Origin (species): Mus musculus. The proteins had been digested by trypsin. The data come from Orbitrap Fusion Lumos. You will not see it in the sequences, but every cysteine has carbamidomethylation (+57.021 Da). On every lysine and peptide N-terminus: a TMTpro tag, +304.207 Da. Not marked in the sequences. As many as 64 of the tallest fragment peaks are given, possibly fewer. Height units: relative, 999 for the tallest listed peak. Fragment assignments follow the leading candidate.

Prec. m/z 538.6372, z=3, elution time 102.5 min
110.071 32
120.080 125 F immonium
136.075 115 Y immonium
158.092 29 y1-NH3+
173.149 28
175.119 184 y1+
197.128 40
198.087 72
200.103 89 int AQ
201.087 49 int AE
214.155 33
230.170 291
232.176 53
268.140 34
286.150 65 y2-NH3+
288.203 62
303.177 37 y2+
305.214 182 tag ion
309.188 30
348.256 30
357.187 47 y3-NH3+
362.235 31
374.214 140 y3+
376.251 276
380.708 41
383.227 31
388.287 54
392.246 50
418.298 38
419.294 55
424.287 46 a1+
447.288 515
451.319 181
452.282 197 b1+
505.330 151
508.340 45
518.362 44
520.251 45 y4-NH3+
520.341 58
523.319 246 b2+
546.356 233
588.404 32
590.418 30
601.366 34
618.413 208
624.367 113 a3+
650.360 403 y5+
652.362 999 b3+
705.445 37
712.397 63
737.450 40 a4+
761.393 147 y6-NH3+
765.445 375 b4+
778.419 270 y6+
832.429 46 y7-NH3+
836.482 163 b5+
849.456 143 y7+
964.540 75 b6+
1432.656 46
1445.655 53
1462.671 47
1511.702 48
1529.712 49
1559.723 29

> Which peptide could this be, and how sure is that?
* FAELAQIYAQR (prob. 0.99)

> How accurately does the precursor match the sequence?
The calculated m/z comes out at 538.6372, for an error of 0.0 ppm.

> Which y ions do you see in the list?
y1, y2, y3, y5, y6 and y7.

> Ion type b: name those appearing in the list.
b1, b2, b3, b4, b5 and b6.